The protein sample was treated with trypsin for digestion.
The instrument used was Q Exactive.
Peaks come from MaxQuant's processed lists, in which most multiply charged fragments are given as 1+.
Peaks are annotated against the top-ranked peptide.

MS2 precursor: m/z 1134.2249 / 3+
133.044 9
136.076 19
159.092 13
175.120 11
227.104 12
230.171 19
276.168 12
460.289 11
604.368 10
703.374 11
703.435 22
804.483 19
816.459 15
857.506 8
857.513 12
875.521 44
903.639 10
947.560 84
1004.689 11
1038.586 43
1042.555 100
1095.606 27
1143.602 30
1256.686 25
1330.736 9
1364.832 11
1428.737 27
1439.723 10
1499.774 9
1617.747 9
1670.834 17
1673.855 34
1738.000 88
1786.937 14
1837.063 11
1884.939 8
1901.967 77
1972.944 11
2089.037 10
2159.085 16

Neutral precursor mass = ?
It comes to 3399.653 Da, via (m/z − 1.00728) × 3.

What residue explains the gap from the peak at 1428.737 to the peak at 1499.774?
gap=71.037; residue=alanine (A); residue mass=71.037

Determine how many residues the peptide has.
It contains 30 residues.

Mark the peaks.
m/z 175.120: y1 +R
m/z 276.168: y2 +T
m/z 460.289: y4 +AI
m/z 703.374: y6 +NE
m/z 816.459: y7 +L
m/z 1042.555: y9 +PE
m/z 1143.602: y10 +T
m/z 1256.686: y11 +L
m/z 1428.737: y13 +GD
m/z 1499.774: y14 +A
m/z 1670.834: y16 +GN
m/z 604.368: b4
m/z 703.435: b5 +V
m/z 804.483: b6 +T
m/z 875.521: b7 +A
m/z 1038.586: b8 +Y
m/z 1095.606: b9 +G
m/z 1972.944: b17
m/z 857.506: b7-H2O
m/z 1439.723: b12-H2O
m/z 227.104: int. PE
m/z 133.044: immonium C(cam)
m/z 136.076: immonium Y
m/z 230.171: tag ion

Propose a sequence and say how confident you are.
(tmt)-LGFGVTAYGC(cam)TTC(cam)IGNAGDLTPELNEAITR
Estimated confidence: 0.99
Close rivals: none close

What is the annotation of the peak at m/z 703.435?
m/z 703.435 is b5: the first 5 residues (LGFGV), charge 1+.

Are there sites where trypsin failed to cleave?
It has none.